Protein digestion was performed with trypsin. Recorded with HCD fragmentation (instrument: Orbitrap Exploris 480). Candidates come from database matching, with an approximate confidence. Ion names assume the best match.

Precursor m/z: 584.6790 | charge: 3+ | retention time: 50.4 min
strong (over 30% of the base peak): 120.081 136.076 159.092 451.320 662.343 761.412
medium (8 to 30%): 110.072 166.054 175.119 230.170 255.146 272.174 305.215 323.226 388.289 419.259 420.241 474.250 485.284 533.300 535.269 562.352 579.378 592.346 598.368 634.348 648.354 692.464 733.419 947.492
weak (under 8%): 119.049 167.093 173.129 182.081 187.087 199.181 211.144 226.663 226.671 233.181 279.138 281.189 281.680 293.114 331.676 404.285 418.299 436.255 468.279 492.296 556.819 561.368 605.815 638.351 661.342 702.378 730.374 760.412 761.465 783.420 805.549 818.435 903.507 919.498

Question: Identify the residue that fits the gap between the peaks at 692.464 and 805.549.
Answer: The peaks are 113.085 apart, matching leucine or isoleucine (L/I) with residue mass 113.084.

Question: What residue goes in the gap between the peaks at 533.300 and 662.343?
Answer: A gap of 129.043 fits glutamate (E), residue mass 129.043.

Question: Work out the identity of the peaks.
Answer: 159.09: W immonium | 281.68: y2-NH3++ | 305.22: whole tag | 419.26: b1+ | 451.32: y1+ | 533.30: b2+ | 561.37: y2-H2O+ | 562.35: y2-NH3+ | 579.38: y2+ | 634.35: a3+ | 662.34: b3+ | 692.46: y3+ | 733.42: a4+ | 761.41: b4+ | 805.55: y4+ | 919.50: a5+ | 947.49: b5+

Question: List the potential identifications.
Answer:
  [+304.2071]-NNEVWLIQK[+304.2071], probability 0.99